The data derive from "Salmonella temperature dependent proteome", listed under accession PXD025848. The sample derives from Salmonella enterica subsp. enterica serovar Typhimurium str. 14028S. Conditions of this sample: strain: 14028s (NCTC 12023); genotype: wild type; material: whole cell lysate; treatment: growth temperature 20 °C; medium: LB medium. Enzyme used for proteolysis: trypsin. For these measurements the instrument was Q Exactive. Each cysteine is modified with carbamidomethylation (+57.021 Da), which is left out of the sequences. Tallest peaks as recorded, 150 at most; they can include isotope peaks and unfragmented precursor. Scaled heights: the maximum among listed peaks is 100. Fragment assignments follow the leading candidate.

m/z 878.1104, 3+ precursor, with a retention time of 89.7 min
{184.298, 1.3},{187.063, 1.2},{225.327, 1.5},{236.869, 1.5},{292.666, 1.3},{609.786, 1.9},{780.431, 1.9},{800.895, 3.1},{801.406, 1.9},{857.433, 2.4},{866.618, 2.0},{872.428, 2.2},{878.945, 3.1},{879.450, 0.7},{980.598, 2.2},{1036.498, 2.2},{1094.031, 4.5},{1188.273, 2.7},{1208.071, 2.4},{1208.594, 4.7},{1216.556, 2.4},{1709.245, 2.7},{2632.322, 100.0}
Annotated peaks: b15^2 at 800.895; b16^2 at 857.433; parent-NH3^3 at 872.428; b20^2 at 1036.498; b21^2 at 1094.031; b23^2 at 1208.071; b11 at 1216.556
Likeliest peptide: ASEASRDRVEDATLVLSVGDDVEAK - fairly high
Mods: none | Elemental formula: C108H182N32O44 | Intensity explained: 13% | Cleavages seen: 6 of 24 | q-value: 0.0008 | Residues whose order the peaks leave open: A1-D11, A12-V15, S17-D20, V22-E23, A24-K25